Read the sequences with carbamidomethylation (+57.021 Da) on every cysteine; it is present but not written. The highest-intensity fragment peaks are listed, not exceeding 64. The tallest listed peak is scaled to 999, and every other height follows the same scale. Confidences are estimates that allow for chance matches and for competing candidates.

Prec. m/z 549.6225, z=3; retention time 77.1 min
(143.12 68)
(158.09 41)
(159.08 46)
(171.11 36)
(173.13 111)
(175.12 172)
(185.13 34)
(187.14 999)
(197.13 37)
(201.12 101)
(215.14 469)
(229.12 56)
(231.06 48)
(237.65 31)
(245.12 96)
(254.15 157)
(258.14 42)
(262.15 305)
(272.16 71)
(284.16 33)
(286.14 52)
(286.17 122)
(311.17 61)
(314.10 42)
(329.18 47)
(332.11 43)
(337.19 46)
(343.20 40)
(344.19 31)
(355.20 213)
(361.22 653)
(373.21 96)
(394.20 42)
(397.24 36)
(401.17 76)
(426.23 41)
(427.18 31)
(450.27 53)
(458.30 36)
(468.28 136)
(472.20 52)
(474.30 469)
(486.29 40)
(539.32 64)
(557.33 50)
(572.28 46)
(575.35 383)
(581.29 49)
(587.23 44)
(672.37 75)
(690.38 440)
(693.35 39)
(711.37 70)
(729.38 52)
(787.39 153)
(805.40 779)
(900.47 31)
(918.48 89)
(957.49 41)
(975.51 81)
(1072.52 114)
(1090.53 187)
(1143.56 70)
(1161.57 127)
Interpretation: TLASIAN[Deamidated]GLDDTLVSR
P(correct): 0.99
Other candidates: n/a
Modified residues: deamidation on N7
Monoisotopic mass: 1645.8523 Da
Precursor mass error: -4.0 ppm
Cleavages seen: 14 of 15
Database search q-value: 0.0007
Protein: Flavin prenyltransferase UbiX (ubiX, A0A060HHC5)
Protein positions: 108-123
Protein's organism: Nitrososphaera viennensis
Residues whose order the peaks leave open: T1-L2
Interpreted peaks:
- 175.12: y1
- 262.15: y2
- 361.22: y3
- 474.30: y4
- 237.65: y4 2+
- 575.35: y5
- 690.38: y6
- 805.40: y7
- 918.48: y8
- 975.51: y9
- 1090.53: y10
- 1161.57: y11
- 581.29: y11 2+
- 215.14: b2
- 286.17: b3
- 373.21: b4
- 486.29: b5
- 557.33: b6
- 729.38: b8
- 957.49: b10
- 1072.52: b11
- 158.09: y1-NH3
- 245.12: y2-NH3
- 344.19: y3-NH3
- 787.39: y7-H2O
- 394.20: y7-H2O 2+
- 900.47: y8-H2O
- 1143.56: y11-H2O
- 572.28: y11-H2O 2+
- 197.13: b2-H2O
- 355.20: b4-H2O
- 468.28: b5-H2O
- 539.32: b6-H2O
- 711.37: b8-H2O
- 187.14: a2
- 458.30: a5
- 143.12: internal GL-CO
- 159.08: internal AS
- 171.11: internal GL
- 173.13: internal SI-CO
- 185.13: internal LA
- 201.12: internal SI
- 229.12: internal LD
- 231.06: internal DD
- 254.15: internal LAS-H2O
- 272.16: internal LAS
- 286.14: internal N[Deamidated]GL
- 314.10: internal DDT-H2O
- 332.11: internal DDT
- 401.17: internal N[Deamidated]GLD

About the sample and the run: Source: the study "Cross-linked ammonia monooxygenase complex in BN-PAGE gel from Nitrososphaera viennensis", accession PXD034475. This sample is of Nitrososphaera viennensis EN76 origin. Sample details: strain: EN76; material: membrane protein complex (ammonia monooxygenase band); treatment: DSSO cross-linking; medium: freshwater medium with ammonium chloride and pyruvate, continuous culture; extract: DDM membrane extract, BN-PAGE band 7. Proteolysis: trypsin. The peptide ions were fragmented by HCD; the mass spectrometer was Q Exactive HF.